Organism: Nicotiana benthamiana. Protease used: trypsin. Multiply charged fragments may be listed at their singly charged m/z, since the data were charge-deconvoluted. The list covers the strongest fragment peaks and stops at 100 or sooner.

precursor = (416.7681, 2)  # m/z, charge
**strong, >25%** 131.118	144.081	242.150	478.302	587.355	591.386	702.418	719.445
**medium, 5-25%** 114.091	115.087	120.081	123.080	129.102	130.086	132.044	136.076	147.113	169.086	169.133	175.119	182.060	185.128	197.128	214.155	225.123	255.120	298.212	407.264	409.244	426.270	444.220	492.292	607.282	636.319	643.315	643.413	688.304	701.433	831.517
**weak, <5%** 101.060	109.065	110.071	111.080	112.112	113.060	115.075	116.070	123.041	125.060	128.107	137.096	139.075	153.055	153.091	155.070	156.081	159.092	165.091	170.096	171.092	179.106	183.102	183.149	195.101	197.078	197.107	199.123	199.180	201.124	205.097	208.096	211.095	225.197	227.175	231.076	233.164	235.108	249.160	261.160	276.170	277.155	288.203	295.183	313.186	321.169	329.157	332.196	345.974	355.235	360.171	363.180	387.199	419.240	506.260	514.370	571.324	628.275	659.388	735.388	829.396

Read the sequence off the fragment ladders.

The 2+ precursor ion, m/z 416.7681, has neutral mass 831.522 Da.

y-ion ladder, read starting at the C-terminus, from H2O plus a proton (19.018):
y1 147.113: +128.095 = K
y3 407.264: +260.151 = possibly F + L/I (order not shown)
y4 478.302: +71.038 = A
y5 591.386: +113.084 = L/I
y6 719.445: +128.059 = Q
Remaining mass between the last y ion and MH+: 113.08 = L/I

Starting from a proton (1.007), the b series reads from the N-terminus:
b2 242.150: +241.143 = possibly L/I + Q (order not shown)
b3 355.235: +113.085 = L/I
b4 426.270: +71.035 = A
End of the b ladder to MH+ - H2O: 388.25 = a gap that this step does not resolve

Combined: LQLA{260.151}K. These steps give only the mass of each gap. Leu and Ile weigh the same, so both are written L.

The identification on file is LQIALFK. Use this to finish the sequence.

260.151 = LF (calculated 260.152)
Calculated mass 831.522 Da; observed 831.522 Da.

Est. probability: 0.98
Explained peaks: immonium F at 120.081, y1-H2O at 129.102, y1-NH3 at 130.086, y1 at 147.113, a2 at 214.155, b2-NH3 at 225.123, b2 at 242.150, y2-H2O at 276.170, y2-NH3 at 277.155, int(IAL) at 298.212, int(QIA) at 313.186, int(ALF) at 332.196, b3 at 355.235, y3 at 407.264, b4-NH3 at 409.244, b4 at 426.270, y4 at 478.302, y5 at 591.386, y6-NH3 at 702.418, y6 at 719.445